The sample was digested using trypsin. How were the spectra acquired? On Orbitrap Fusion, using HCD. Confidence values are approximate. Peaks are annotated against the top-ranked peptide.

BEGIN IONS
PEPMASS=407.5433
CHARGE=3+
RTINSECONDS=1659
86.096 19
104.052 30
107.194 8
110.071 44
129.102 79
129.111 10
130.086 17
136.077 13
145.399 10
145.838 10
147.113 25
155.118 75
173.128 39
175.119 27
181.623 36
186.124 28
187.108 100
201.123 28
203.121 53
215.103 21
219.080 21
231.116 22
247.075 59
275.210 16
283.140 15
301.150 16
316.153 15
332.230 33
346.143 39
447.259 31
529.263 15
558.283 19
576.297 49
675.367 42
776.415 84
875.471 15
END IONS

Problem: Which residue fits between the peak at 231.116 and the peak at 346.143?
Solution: The spacing of 115.027 matches aspartate (D), whose residue mass is 115.027.

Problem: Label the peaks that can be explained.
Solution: 147.113: y_1, 275.210: y_2, 332.230: y_3, 447.259: y_4, 576.297: y_5, 675.367: y_6, 776.415: y_7, 231.116: b_2, 346.143: b_3, 129.102: y_1-H2O, 130.086: y_1-NH3, 558.283: y_5-H2O, 203.121: a_2, 173.128: VT-CO internal, 186.124: GK internal, 187.108: DV-CO internal, 201.123: VT internal, 215.103: DV internal, 219.080: MD-CO internal, 247.075: MD internal, 301.150: DGK internal, 316.153: DVT internal, 104.052: Imm-M

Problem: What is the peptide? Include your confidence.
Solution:
1. VMDVTVEDGKK - 0.99